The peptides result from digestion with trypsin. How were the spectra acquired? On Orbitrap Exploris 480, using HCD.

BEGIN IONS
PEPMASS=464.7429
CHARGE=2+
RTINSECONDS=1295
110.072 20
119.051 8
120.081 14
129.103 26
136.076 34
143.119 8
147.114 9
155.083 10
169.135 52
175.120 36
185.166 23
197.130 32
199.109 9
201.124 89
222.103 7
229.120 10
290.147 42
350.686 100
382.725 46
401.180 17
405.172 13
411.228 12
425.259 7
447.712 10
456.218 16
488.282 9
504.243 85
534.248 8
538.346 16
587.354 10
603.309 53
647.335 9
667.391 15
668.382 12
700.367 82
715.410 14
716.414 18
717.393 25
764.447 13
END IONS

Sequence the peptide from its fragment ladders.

Precursor m/z 464.7429, charge 2+, neutral mass 927.471 Da.

y ions in order from the C-terminus, measured from water plus a proton (19.018):
y1 175.120: +156.102 = R
y2 290.147: +115.027 = D
y3 405.172: +115.025 = D
y4 504.243: +99.071 = V
y5 603.309: +99.066 = V
y6 700.367: +97.058 = P
From the last y ion to the whole peptide (MH+): 228.11 = maybe D + L/I, or E + V, or M + P; order not shown

What the steps support is (228.11 Da)PVVDDR; they leave the rest open.

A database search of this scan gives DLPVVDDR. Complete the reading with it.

- DL: calculated 228.111, observed 228.11
Peptide mass: 927.466 Da (calculated).

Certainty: high, 99%
What each peak is: y6 2+ = 350.686 | a2 = 201.124 | y4 = 504.243 | y6 = 700.367 | y5 = 603.309 | PV-CO internal = 169.135 | y2 = 290.147 | y1 = 175.120 | PV internal = 197.130 | y3 = 405.172 | PVVD internal = 411.228 | b2 = 229.120